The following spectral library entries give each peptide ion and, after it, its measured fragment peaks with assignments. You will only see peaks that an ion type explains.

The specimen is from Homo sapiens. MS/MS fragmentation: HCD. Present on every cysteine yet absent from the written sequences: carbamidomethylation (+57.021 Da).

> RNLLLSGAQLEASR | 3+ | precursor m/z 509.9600
129.07 | 10 [int. GA]
145.06 | 6 [int. SG]
158.09 | 12 [y1-NH3]
175.12 | 35 [y1]
183.11 | 7 [int. LS-H2O]
200.10 | 11 [int. AQ]
201.12 | 8 [int. LS]
215.14 | 8 [int. LE-CO]
216.10 | 8 [int. SGA]
243.13 | 8 [int. LE]
245.12 | 10 [y2-NH3]
249.16 | 5 [b4^2+]
262.15 | 19 [y2]
271.15 | 8 [b2]
316.16 | 6 [y3-NH3]
333.19 | 65 [y3]
340.22 | 4 [b6-H2O^2+]
343.18 | 22 [y6-H2O^2+]
344.16 | 4 [int. SGAQ]
356.24 | 13 [a3]
368.73 | 9 [b7-H2O^2+]
384.24 | 37 [b3]
444.22 | 19 [y4-H2O]
462.23 | 100 [y4]
469.33 | 20 [a4]
497.32 | 83 [b4]
575.32 | 99 [y5]
582.41 | 20 [a5]
610.41 | 44 [b5]
679.43 | 6 [b6-H2O]
685.36 | 12 [y6-H2O]
686.35 | 32 [y6-NH3]
697.44 | 13 [b6]
703.38 | 32 [y6]
726.46 | 9 [a7]
754.46 | 65 [b7]
774.41 | 6 [y7]
797.50 | 13 [a8]
825.50 | 19 [b8]
831.43 | 10 [y8]
918.47 | 10 [y9]
925.56 | 5 [a9]
953.56 | 20 [b9]
Probability correct: 99%

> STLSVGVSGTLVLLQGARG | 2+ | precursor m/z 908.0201
187.14 | 9 [int. TL-CO]
189.09 | 9 [b2]
201.12 | 7 [int. LS]
213.16 | 6 [int. LV]
215.14 | 8 [int. TL]
284.16 | 21 [b3-H2O]
360.20 | 23 [y4]
371.19 | 38 [b4-H2O]
488.26 | 9 [y5]
601.34 | 9 [y6]
714.42 | 26 [y7]
813.49 | 15 [y8]
926.58 | 10 [y9]
1084.65 | 30 [y11]
1171.68 | 100 [y12]
1270.76 | 23 [y13]
1327.77 | 89 [b14]
Probability correct: 99%

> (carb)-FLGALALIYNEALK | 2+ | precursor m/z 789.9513
120.08 | 39 [imm(F)]
129.10 | 13 [y1-H2O]
130.09 | 9 [y1-NH3]
136.08 | 10 [imm(Y)]
147.11 | 15 [y1]
157.13 | 6 [int. AL-CO]
163.09 | 47 [a1]
171.11 | 7 [int. LG]
185.13 | 10 [int. AL]
191.08 | 42 [b1]
199.18 | 4 [int. LI-CO]
227.18 | 5 [int. LI]
242.15 | 19 [int. LGA]
244.09 | 10 [int. NE]
249.16 | 3 [int. IY-CO]
256.17 | 4 [int. ALA]
260.20 | 12 [y2]
277.15 | 4 [int. IY]
278.11 | 9 [int. YN]
298.21 | 14 [int. LAL]
304.17 | 36 [b2]
313.19 | 11 [int. GALA]
315.13 | 16 [int. NEA]
331.23 | 12 [y3]
355.23 | 4 [int. LGAL]
361.19 | 100 [b3]
407.16 | 13 [int. YNE]
428.21 | 5 [int. NEAL]
432.22 | 52 [b4]
442.27 | 4 [y4-H2O]
460.28 | 7 [y4]
478.19 | 10 [int. YNEA]
520.24 | 4 [int. IYNE]
545.31 | 20 [b5]
574.32 | 13 [y5]
616.35 | 12 [b6]
737.39 | 18 [y6]
850.47 | 14 [y7]
963.55 | 11 [y8]
1034.59 | 7 [y9]
1147.68 | 3 [y10]
Probability correct: 99%

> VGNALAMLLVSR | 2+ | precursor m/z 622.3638
129.10 | 13 [a2]
157.10 | 4 [b2]
158.09 | 3 [y1-NH3]
172.07 | 4 [int. GN]
175.12 | 3 [y1]
185.16 | 3 [int. LV-CO]
186.09 | 3 [int. NA]
203.09 | 2 [int. AM]
213.16 | 2 [int. LV]
243.11 | 11 [int. GNA]
245.13 | 3 [y2-NH3]
262.15 | 7 [y2]
271.14 | 22 [b3]
299.17 | 4 [int. NAL]
314.18 | 10 [a4]
316.17 | 7 [int. LAM]
342.18 | 14 [b4]
356.19 | 3 [int. GNAL]
358.22 | 2 [int. MLL]
361.22 | 9 [y3]
455.26 | 3 [b5]
474.30 | 12 [y4]
587.39 | 24 [y5]
718.43 | 46 [y6]
789.46 | 100 [y7]
902.55 | 59 [y8]
973.59 | 18 [y9]
1087.63 | 3 [y10]
1144.65 | 11 [y11]
Probability correct: 99%

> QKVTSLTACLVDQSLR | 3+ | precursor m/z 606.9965
120.08 | 10 [b2-H2O^2+]
133.04 | 29 [imm(C(cam))]
158.09 | 7 [y1-NH3]
173.13 | 21 [int. VT-CO]
175.12 | 27 [y1]
201.12 | 11 [int. VT]
240.13 | 10 [b2-NH3]
244.09 | 5 [int. DQ]
246.13 | 12 [int. CL-CO]
271.18 | 6 [y2-NH3]
274.12 | 6 [int. CL]
288.20 | 8 [y2]
339.20 | 8 [b3-NH3]
375.23 | 16 [y3]
407.23 | 9 [y7-NH3^2+]
440.25 | 11 [b4-NH3]
485.28 | 8 [y4-H2O]
486.27 | 14 [y4-NH3]
503.29 | 68 [y4]
527.28 | 6 [b5-NH3]
601.29 | 7 [y5-NH3]
618.32 | 100 [y5]
640.36 | 9 [b6-NH3]
717.39 | 78 [y6]
741.41 | 7 [b7-NH3]
812.45 | 7 [b8-NH3]
830.47 | 34 [y7]
972.48 | 9 [b9-NH3]
990.50 | 13 [y8]
1061.54 | 4 [y9]
Probability correct: 99%